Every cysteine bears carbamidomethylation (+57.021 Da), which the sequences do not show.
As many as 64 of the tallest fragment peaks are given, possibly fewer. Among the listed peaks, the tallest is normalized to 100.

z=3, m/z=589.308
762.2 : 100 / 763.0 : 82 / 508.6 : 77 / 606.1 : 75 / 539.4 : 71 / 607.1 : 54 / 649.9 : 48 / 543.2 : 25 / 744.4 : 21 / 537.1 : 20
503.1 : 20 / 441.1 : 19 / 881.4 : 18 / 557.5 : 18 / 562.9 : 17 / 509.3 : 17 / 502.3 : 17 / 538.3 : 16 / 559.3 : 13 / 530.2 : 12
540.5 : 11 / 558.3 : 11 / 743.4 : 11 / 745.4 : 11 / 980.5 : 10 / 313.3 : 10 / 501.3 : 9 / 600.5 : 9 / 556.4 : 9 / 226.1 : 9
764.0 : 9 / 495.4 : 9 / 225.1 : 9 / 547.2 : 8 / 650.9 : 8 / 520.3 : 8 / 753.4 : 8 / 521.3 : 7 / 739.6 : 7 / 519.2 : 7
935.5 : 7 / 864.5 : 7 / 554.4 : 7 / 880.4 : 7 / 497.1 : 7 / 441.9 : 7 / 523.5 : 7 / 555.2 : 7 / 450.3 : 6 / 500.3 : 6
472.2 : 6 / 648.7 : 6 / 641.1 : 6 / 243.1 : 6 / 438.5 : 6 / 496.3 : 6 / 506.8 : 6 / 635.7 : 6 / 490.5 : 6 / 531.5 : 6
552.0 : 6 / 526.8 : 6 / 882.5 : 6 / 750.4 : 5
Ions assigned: 313.3: y2+ +K[Label:2H(4)]R[Label:13C(6)]; 501.3: y4+ +TS; 600.5: y5+ +V; 606.1: y11++; 649.9: y12++ +S; 762.2: y14++ +PQ; 243.1: b2+ +QN; 225.1: b2-H2O+; 226.1: b2-NH3+; 537.1: b5-H2O+
Match: QNPQSPPQDSSVTSK[Label:2H(4)]R[Label:13C(6)]
Match confidence: 0.99
Chemical formula: C65[13C]6H114[2H]4N24O28 | Matched intensity: 28% | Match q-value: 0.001 | Organism: Homo sapiens | Precursor neutral mass: 1764.902 Da | Stretches of unproven order: Q1-N2, P3-Q4, P6-S11, T13-S14, K15-R16

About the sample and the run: The sample comes from Homo sapiens. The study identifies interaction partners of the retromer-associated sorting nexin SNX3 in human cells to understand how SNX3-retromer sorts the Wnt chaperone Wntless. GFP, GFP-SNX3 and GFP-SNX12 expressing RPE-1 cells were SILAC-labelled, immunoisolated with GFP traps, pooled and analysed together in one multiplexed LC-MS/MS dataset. The proteins had been digested by trypsin. MS2 spectra: CID, acquired on LTQ Orbitrap Velos. Low-resolution MS/MS; allow 0.5 m/z on fragment masses.